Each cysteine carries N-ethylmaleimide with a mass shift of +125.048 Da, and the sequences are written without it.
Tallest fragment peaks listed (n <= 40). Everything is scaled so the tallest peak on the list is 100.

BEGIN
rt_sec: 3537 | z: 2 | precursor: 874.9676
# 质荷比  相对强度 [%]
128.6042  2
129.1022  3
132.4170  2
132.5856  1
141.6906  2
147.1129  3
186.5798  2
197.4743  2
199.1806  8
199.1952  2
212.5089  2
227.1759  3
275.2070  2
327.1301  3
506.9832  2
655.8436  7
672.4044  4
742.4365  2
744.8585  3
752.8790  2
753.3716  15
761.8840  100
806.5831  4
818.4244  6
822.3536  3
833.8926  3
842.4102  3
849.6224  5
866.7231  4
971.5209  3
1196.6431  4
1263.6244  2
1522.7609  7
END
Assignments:
y1 +K: 147.1129
y2 +K: 275.2070
y6: 672.4044
y9 +GQN: 971.5209
y12 +GPA: 1196.6431
y13++ +N: 655.8436
y15 +PD: 1522.7609
y15++: 761.8840
y16++ +I: 818.4244
b2 +II: 227.1759
y1-H2O: 129.1022
y15-H2O++: 752.8790
y15-NH3++: 753.3716
a2: 199.1806
int PDN: 327.1301
Top candidate: IIPDNGPAGQNPSNVKK
Confidence: 0.99
Next best: none in contention
Modified residues: none
Chemical formula: C75H125N23O25
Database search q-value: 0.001
Protein match: 2-oxoglutarate dehydrogenase, mitochondrial (Ogdh1, A8JNU6)
Protein positions: 876-892
Neutral mass: 1747.921 Da

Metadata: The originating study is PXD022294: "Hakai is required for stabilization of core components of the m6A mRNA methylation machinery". The sample was taken from Drosophila melanogaster. Conditions of this sample: strain: S2R+; material: cells; genotype: control knockdown (lacZ dsRNA). The peptides result from digestion with trypsin. The mass spectrometer used was Q Exactive Plus, with HCD as the fragmentation method.